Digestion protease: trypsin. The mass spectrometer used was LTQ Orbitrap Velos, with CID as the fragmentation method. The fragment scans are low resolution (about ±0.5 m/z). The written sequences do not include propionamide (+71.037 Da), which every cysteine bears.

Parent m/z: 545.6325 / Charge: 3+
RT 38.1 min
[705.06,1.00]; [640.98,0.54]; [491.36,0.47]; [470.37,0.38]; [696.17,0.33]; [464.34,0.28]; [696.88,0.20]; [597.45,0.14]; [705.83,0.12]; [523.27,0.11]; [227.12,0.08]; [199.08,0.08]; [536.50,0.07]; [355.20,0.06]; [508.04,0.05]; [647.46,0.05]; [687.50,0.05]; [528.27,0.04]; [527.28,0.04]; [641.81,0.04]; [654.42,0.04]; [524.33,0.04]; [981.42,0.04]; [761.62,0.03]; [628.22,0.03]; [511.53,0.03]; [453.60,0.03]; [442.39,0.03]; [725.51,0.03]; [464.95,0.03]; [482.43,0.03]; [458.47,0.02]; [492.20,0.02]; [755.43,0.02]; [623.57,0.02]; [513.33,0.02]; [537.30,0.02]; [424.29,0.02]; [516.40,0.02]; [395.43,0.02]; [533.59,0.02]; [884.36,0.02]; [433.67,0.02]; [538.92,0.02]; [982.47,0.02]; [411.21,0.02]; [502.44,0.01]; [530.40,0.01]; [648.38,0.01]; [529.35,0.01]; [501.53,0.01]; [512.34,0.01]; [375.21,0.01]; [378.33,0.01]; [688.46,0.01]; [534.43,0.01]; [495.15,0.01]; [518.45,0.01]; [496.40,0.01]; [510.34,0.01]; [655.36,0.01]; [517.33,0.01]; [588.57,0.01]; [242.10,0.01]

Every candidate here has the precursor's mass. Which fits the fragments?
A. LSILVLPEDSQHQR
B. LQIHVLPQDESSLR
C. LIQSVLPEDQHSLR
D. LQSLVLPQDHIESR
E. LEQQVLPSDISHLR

Selected: C, LIQSVLPEDQHSLR. Compare the matched b and y ions: 2 for A, 9 for B, 15 for C, 12 for D and 3 for E.

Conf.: confident
Ion assignments:
199.08 → a_2
227.12 → b_2
355.20 → b_3
424.29 → b_4-H2O
464.34 → y_12-H2O^3
470.37 → y_12^3
491.36 → y_8^2
523.27 → b_5-H2O
597.45 → y_10^2
640.98 → y_11^2
654.42 → b_6
655.36 → b_6 iso1
696.17 → y_12-H2O^2 or y_12-NH3^2
705.06 → y_12^2
755.43 → y_6
761.62 → y_13^2
981.42 → y_8
982.47 → y_8 iso1